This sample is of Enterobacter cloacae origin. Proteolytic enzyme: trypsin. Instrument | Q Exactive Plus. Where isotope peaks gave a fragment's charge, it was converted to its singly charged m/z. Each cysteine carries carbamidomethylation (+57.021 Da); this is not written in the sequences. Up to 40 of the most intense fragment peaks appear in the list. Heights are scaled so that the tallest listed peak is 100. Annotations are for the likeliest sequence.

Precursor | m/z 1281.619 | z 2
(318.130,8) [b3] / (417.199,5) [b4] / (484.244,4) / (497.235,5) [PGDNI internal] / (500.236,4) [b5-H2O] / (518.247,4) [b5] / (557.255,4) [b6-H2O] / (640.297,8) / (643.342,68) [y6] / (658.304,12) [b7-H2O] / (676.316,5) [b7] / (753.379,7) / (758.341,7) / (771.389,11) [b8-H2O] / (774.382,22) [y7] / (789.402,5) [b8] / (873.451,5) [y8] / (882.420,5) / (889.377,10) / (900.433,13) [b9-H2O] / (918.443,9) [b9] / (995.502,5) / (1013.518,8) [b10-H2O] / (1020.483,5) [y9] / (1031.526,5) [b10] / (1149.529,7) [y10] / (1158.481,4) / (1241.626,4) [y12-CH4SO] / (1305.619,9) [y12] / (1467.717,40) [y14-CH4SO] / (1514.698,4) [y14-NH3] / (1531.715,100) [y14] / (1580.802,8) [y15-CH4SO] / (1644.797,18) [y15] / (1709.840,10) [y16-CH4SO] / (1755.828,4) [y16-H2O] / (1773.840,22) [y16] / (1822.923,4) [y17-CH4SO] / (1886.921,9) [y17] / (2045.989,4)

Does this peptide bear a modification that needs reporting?
Yes, the peptide has oxidation on M16.

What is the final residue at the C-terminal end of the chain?
Lysine, i.e. K.

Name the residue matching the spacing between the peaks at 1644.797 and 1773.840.
The spacing comes out at 129.043. That corresponds to glutamate (E), residue mass 129.043.

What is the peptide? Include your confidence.
1) TTDVTGTIELPEGVEM(ox)VMPGDNIK: 0.99